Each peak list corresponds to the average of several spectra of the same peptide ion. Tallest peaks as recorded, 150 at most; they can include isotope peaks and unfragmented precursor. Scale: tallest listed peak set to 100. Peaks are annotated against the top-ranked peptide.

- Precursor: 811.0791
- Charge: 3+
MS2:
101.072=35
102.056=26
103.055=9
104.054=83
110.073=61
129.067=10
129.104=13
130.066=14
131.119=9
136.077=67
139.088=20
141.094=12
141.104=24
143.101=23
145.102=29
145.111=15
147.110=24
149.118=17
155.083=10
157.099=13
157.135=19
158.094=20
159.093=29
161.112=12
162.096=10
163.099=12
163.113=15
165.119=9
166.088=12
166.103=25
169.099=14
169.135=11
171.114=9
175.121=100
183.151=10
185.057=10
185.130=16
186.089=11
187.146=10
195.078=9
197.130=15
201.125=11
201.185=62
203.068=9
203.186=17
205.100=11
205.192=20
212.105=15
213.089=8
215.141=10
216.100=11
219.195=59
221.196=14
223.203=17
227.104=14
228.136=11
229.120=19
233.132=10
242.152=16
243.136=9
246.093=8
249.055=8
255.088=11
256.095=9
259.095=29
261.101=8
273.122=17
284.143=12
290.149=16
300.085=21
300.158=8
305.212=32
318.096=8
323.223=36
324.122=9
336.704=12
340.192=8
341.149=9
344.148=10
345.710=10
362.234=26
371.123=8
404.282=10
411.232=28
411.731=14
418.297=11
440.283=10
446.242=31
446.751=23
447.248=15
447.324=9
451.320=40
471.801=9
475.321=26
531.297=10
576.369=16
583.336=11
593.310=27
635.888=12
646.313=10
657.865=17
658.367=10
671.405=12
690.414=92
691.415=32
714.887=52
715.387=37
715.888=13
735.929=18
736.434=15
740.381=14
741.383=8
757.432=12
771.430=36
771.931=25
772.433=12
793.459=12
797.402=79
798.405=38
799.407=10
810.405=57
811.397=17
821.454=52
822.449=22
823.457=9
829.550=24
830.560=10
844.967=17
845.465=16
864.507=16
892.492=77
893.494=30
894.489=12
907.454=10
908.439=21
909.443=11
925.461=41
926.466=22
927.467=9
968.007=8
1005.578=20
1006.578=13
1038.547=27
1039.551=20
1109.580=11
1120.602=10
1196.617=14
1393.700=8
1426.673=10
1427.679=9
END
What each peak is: 175.121 (y(1) +R), 290.149 (y(2) +D), 446.242 (y(4) +GV), 593.310 (y(5) +F), 740.381 (y(6) +F), 797.402 (y(7) +G), 925.461 (y(8) +Q), 1038.547 (y(9) +L), 1109.580 (y(10) +A), 1196.617 (y(11) +S), 1426.673 (y(13) +DD), 362.234 (b(1) +[+304.2054]-G), 475.321 (b(2) +L), 576.369 (b(3) +T), 690.414 (b(4) +N), 821.454 (b(5) +M), 892.492 (b(6) +A), 1005.578 (b(7) +L), 1120.602 (b(8) +D), 1393.700 (b(11) +DSA), 158.094 (y(1)-NH3), 273.122 (y(2)-NH3), 907.454 (y(8)-H2O), 908.439 (y(8)-NH3), 447.324 (a(2)), 793.459 (a(5)), 864.507 (a(6)), 300.085 (internal DDS-H2O), 300.158 (internal ALD), 318.096 (internal DDS), 344.148 (internal LDD), 101.072 (Q immonium), 104.054 (M immonium), 305.212 (tag ion), 447.248 (y(4) isotope), 691.415 (b(4) isotope), 741.383 (y(6) isotope), 798.405 (y(7) isotope), 799.407 (y(7) 2nd isotope), 822.449 (b(5) isotope), 823.457 (b(5) 2nd isotope), 893.494 (b(6) isotope), 894.489 (b(6) 2nd isotope), 909.443 (y(8)-NH3 isotope), 926.466 (y(8) isotope), 927.467 (y(8) 2nd isotope), 1006.578 (b(7) isotope), 1039.551 (y(9) isotope), 1427.679 (y(13) isotope)
Peptide candidates:
1) [+304.2054]-GLTNMALDDSALQGFFGVDR (high, 99%)
Mods: an iTRAQ 8-plex tag on the N-terminus
Elemental formula: C99[13C]7H167N28[15N]O34S
Calculated mass: 2430.2156 Da
Explained intensity: 42%
Bond coverage: 18 of 19
Protein: Outer membrane protein assembly factor BamD (bamD, P0AC02)
Protein positions: 113-132
Organism: Escherichia coli
Residues whose order the peaks leave open: G17-V18

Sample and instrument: The analysed material came from Escherichia coli. Acquired with HCD fragmentation.